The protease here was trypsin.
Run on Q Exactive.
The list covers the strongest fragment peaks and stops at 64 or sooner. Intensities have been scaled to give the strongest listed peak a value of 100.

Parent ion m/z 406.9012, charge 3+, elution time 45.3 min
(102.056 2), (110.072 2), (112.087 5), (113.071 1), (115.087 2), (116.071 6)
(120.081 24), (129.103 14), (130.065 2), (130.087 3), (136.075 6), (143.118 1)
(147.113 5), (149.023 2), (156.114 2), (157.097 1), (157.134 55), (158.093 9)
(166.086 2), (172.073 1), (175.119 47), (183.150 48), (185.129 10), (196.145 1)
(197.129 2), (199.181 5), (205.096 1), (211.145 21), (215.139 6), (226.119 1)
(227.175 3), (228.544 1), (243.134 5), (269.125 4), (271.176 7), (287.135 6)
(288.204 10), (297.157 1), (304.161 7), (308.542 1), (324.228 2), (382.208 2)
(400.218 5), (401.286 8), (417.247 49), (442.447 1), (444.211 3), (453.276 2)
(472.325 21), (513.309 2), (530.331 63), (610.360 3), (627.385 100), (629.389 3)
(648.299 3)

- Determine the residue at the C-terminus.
  The residue is arginine (R).

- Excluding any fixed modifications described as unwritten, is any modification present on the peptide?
  No, nothing to report.

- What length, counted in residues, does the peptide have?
  Its length is 11 residues.

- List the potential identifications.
  KGEEFGVAILR - 0.99

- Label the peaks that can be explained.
  imm(E) 102.056, imm(R-NH3) 112.087, imm(F) 120.081, y(1)-NH3 158.093, y(1) 175.119, y(2)-NH3 271.176, b(5)-H2O^2+ 287.135, y(2) 288.204, b(3)-H2O 297.157, y(3) 401.286, b(4) 444.211, y(4) 472.325, b(6) 648.299

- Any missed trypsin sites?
  Missed after K1; count 1.

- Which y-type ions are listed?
  y1, y2, y3 and y4.

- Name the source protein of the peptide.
  Transcriptional regulator MntR (FUT82_13620, A0AAE6IVH0, Treponema phagedenis), residues 70 to 80 (not unique: other genes encoding it, 1).